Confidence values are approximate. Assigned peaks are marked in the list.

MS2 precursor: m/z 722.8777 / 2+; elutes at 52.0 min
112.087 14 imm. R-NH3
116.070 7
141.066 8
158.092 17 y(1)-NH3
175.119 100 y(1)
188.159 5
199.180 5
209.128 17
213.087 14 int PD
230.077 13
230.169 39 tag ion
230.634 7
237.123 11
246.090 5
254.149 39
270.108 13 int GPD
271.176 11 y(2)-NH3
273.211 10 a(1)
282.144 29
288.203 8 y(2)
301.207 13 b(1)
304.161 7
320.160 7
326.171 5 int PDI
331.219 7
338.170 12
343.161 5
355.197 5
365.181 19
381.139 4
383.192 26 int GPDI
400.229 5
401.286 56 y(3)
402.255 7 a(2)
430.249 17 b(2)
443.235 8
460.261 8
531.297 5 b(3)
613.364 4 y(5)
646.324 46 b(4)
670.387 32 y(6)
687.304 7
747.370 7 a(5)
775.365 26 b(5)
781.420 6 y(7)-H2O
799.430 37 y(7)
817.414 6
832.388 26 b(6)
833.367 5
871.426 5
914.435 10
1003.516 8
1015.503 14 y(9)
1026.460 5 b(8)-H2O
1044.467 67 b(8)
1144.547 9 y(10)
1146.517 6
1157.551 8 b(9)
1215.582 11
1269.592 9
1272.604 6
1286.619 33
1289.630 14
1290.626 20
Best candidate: [+229.1629]-AETDEGPDILR
Estimated confidence: secure, 99%
Mass error: +0.0 ppm; Bond coverage: 9 of 10; Source protein: Protein transport protein SEC23 (Sec23, A0A0B4K5Z8); Taxon: Drosophila melanogaster; Precursor neutral mass: 1443.741 Da

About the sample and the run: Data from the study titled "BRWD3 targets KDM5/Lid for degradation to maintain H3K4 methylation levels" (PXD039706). This one is from Drosophila melanogaster. Protein cleavage by trypsin. Acquisition: HCD on Orbitrap Fusion.